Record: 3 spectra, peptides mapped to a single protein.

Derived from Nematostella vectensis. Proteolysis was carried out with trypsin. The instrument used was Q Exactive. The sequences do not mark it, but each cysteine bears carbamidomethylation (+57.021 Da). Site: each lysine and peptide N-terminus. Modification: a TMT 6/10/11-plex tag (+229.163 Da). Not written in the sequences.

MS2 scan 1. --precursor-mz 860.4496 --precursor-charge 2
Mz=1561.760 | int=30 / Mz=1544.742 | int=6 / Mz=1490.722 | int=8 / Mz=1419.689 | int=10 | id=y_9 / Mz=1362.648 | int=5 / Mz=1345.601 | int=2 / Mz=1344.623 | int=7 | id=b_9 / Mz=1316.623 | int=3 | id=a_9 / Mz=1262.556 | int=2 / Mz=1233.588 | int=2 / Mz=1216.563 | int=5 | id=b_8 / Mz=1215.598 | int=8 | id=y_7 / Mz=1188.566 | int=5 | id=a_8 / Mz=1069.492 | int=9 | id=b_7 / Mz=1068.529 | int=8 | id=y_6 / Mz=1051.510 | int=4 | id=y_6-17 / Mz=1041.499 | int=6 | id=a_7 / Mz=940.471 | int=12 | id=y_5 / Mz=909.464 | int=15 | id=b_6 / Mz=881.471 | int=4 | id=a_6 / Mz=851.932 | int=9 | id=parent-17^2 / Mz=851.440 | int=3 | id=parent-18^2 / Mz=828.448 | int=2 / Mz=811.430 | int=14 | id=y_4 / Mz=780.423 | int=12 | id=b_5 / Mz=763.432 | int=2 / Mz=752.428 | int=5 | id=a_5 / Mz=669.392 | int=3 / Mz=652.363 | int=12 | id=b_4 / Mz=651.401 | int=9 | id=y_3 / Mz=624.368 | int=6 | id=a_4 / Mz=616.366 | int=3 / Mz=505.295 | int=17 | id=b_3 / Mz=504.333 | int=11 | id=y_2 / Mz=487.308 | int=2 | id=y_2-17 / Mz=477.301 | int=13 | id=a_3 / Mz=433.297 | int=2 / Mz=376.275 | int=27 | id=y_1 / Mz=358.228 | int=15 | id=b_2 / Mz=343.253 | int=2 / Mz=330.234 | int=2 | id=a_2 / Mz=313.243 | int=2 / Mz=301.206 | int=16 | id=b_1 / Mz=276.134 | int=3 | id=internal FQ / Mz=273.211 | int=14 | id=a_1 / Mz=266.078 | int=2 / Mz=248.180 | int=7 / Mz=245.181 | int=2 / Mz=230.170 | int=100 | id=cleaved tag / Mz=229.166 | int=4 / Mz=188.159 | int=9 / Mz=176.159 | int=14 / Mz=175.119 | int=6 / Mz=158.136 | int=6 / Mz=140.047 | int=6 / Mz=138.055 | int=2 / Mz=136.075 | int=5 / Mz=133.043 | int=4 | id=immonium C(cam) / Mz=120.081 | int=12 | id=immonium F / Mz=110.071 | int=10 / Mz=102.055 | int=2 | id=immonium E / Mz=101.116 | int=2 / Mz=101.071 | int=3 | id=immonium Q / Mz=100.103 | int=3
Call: AGFFQECFQK
Conf.: very strong, 99%

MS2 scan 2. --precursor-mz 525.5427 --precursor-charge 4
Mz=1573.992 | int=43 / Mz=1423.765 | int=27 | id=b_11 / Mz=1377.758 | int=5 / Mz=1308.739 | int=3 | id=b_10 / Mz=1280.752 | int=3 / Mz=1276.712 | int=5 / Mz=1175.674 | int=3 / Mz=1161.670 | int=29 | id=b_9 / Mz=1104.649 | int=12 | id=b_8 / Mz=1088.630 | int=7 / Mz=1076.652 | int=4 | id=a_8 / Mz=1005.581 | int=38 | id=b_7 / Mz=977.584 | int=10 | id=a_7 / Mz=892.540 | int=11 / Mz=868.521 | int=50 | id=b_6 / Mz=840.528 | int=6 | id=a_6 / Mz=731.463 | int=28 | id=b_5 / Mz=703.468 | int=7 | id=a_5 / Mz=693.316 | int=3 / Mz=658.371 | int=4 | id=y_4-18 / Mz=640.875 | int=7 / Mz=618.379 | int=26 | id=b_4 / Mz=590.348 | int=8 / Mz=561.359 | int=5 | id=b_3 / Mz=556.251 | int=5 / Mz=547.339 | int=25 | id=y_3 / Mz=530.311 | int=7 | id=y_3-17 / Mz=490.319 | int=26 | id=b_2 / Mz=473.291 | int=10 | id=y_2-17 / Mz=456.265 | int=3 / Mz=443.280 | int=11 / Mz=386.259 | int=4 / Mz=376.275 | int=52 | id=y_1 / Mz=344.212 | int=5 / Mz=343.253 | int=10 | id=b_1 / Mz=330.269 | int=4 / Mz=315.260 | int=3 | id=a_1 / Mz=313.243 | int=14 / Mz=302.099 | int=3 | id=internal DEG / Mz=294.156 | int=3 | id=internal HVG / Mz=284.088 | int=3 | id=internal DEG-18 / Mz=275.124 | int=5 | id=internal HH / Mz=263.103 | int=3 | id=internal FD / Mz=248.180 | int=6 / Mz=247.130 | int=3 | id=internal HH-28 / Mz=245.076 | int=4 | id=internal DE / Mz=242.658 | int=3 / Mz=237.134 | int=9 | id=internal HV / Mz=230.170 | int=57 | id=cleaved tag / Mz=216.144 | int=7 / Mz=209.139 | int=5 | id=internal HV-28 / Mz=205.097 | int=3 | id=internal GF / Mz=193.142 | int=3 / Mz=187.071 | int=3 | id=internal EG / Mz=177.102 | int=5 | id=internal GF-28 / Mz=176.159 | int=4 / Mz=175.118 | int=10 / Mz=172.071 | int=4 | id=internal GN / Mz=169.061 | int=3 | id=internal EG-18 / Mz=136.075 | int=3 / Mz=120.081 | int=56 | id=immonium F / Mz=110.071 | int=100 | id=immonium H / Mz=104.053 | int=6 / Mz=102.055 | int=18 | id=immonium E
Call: LFAGIHHVGFDEGNK
Conf.: very strong, 99%

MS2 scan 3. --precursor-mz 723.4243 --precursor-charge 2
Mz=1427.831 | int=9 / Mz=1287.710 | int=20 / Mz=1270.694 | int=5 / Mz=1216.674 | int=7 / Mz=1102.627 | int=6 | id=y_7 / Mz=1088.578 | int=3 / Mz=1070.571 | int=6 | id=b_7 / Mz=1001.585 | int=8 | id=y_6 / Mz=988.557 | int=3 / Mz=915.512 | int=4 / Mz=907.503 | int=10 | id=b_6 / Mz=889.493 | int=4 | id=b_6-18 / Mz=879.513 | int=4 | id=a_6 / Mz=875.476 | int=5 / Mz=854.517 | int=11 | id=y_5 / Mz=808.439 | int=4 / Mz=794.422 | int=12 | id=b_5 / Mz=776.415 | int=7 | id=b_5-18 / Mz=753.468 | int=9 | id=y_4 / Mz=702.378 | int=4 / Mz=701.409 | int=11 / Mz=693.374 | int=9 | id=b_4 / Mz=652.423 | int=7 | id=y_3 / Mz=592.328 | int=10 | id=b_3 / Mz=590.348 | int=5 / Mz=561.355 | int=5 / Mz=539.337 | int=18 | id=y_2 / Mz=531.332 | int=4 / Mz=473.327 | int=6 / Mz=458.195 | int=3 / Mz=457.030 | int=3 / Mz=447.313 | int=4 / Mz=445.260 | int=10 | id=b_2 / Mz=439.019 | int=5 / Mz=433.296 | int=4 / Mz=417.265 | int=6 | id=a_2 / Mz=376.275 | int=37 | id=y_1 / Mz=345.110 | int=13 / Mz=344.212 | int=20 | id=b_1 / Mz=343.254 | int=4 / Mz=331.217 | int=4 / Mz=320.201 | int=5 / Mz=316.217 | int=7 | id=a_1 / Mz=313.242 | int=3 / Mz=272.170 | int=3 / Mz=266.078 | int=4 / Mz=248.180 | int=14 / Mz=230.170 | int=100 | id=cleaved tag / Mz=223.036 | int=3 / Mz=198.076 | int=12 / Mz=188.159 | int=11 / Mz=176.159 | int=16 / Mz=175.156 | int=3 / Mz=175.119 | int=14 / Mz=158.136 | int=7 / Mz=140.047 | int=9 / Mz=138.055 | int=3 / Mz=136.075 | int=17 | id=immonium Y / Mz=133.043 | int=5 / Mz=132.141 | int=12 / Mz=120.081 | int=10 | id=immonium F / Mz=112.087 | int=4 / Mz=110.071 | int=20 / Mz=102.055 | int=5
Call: NTFTTLYK
Conf.: very strong, 99%

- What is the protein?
  Cytoplasmic dynein 2 heavy chain 1 (NEMVEDRAFT_v1g244113, A7SBE7).